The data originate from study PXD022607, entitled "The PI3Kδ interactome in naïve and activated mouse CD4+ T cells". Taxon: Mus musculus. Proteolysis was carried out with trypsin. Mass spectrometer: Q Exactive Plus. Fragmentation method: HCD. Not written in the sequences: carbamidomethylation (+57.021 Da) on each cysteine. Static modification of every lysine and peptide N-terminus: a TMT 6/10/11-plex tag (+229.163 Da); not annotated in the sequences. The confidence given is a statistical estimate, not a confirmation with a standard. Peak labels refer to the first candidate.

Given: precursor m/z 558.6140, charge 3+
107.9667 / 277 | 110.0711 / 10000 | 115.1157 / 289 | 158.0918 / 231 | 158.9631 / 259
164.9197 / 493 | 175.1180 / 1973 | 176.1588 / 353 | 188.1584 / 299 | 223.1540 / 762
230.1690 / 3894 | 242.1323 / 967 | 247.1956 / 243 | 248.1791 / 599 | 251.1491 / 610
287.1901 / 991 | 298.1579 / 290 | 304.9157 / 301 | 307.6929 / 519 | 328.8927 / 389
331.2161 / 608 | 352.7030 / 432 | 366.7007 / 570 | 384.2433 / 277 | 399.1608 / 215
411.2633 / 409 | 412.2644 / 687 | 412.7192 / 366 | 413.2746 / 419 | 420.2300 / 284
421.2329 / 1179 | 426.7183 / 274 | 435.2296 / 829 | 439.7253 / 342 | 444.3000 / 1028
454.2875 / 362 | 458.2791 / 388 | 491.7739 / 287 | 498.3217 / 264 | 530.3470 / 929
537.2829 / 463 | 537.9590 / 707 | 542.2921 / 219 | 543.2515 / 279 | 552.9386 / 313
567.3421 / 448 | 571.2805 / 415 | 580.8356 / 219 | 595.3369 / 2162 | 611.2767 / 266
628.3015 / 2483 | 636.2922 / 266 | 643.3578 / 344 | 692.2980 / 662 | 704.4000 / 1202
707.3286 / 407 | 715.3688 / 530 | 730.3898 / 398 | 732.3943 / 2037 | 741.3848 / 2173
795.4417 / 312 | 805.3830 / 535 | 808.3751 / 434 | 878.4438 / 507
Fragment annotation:
y1 175.12
y6 692.30
y7 805.38
b1 287.19
b2 384.24
b4 595.34
b5 732.39
b5^2 366.70
b6^2 435.23
b7^2 491.77
y1-NH3 158.09
y5-CH4SO 571.28
y6-CH4SO 628.30
y7-CH4SO 741.38
y8-CH4SO 878.44
b5-NH3 715.37
b6-NH3^2 426.72
a4 567.34
a5 704.40
parent-CH4SO^3 537.28
parent-NH3^3 552.94
internal HL-CO 223.15
internal HL 251.15
imm. H 110.07
intact tag 230.17
Assignment: GPPNHHLGPM[Oxidation]SER, 99%
Mods: oxidation on M10 | Elemental formula: C68[13C]4H113N22[15N]O21S | Cleavages seen: 7 of 12 | Protein match: pre-mRNA 3' end processing protein WDR33 (Wdr33, Q8K4P0) | Position in protein: 955-967 | Species: Mus musculus | Stretches of unproven order: P3-N4, G8-E12